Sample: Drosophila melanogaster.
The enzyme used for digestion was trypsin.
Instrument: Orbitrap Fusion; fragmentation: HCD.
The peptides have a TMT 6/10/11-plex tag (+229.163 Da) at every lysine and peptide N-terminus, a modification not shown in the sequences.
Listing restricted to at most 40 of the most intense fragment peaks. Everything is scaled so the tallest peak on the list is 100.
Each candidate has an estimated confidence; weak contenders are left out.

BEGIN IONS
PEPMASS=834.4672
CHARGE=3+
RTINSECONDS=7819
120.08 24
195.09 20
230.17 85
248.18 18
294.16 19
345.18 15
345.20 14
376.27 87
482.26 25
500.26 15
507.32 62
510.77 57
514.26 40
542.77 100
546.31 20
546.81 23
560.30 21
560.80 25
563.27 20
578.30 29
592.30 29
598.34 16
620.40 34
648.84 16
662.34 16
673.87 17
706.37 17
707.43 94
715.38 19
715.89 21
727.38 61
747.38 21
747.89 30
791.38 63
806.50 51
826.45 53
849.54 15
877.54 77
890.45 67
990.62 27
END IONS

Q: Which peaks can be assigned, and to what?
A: {"376.27": "y1 +K", "507.32": "y2 +M", "620.40": "y3 +L", "707.43": "y4 +S", "806.50": "y5 +V", "877.54": "y6 +A", "990.62": "y7 +I", "345.20": "b1 +D", "563.27": "b3 +AM[+15.9949]", "662.34": "b4 +V", "791.38": "b5 +E", "890.45": "b6 +V", "514.26": "b7^2+ +H", "542.77": "b8^2+ +G", "592.30": "b9^2+ +V", "648.84": "b10^2+ +L", "598.34": "b4-CH4SO", "727.38": "b5-CH4SO", "826.45": "b6-CH4SO", "747.38": "b12-H2O^2+", "195.09": "HG internal", "294.16": "VHG internal", "230.17": "cleaved tag", "747.89": "b12-H2O^2+ isotope"}

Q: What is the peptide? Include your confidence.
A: DAM[+15.9949]VEVHGVLNTIAVSLMK (99%)

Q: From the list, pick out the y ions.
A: y1, y2, y3, y4, y5, y6 and y7.

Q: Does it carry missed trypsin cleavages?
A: Zero.

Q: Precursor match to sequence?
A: That is an error of -0.1 ppm, since the calculated m/z is 834.4672.